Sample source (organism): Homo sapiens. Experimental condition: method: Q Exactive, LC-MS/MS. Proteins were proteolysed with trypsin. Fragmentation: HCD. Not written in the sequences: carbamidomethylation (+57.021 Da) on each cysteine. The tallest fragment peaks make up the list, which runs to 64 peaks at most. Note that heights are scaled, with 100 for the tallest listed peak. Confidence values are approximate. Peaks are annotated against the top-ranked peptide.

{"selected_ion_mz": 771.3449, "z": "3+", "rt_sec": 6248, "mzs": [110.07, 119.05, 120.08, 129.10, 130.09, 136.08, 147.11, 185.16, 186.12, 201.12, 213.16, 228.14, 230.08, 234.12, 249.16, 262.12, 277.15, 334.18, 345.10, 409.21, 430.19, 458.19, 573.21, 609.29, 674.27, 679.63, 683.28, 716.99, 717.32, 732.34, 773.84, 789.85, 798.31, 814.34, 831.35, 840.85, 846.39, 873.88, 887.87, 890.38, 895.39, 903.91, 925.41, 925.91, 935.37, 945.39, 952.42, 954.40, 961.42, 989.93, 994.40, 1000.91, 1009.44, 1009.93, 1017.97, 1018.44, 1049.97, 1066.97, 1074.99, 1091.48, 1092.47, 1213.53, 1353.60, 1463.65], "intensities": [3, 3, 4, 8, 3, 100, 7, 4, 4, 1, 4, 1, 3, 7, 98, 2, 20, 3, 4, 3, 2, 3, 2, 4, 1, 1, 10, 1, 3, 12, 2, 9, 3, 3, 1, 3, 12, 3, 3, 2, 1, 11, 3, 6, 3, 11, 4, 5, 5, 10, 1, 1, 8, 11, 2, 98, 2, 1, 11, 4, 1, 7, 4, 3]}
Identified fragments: 147.11 -> y1; 409.21 -> y3; 683.28 -> y5; 798.31 -> y6; 935.37 -> y7; 732.34 -> y12 2+; 789.85 -> y13 2+; 846.39 -> y14 2+; 903.91 -> y15 2+; 961.42 -> y16 2+; 989.93 -> y17 2+; 1018.44 -> y18 2+; 1074.99 -> y19 2+; 716.99 -> y19 3+; 277.15 -> b2; 334.18 -> b3; 895.39 -> b16 2+; 952.42 -> b17 2+; 129.10 -> y1-H2O; 130.09 -> y1-NH3; 1009.44 -> y18-H2O 2+; 1009.93 -> y18-NH3 2+; 831.35 -> b8-H2O; 249.16 -> a2; 228.14 -> internal LGG; 230.08 -> internal GGD; 234.12 -> internal NF-CO; 262.12 -> internal NF; 345.10 -> internal GGDD; 110.07 -> imm H; 120.08 -> imm F; 136.08 -> imm Y; 717.32 -> y19 3+ iso1
Match: YLGGDDLDTSAIRHDCNFDK [0.99]
Monoisotopic mass: 2311.0175 Da
Precursor error: -2.0 ppm
Share of listed intensity explained: 83%
Protein match: ATP-binding cassette sub-family C member 2 (ABCC2, Q92887)
Location: 616-635
Observed mass: 2311.013 Da
Order taken from the database: T9-R13, F18-D19